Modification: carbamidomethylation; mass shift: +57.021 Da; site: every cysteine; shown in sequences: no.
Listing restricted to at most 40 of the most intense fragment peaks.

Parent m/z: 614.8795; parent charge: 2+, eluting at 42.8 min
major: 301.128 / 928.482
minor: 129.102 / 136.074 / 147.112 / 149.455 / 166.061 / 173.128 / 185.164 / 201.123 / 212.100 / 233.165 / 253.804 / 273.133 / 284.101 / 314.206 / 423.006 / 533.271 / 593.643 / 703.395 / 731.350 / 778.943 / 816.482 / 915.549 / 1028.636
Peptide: SLIVLDKEAIK, very high
Mods: none
Formula: C56H101N13O17
Taxon: Paramecium tetraurelia
Residues whose order the peaks leave open: S1-L2, D6-I10
What each peak is:
mz,ion
816.48,y7
915.55,y8
173.13,a2
201.12,b2
314.21,b3
1028.64,y9
129.10,y1-H2O
703.40,y6
147.11,y1

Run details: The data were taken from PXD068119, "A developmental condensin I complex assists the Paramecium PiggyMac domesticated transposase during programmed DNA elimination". Sample origin: Paramecium tetraurelia. Digestion enzyme: trypsin. The mass spectrometer was timsTOF Pro 2.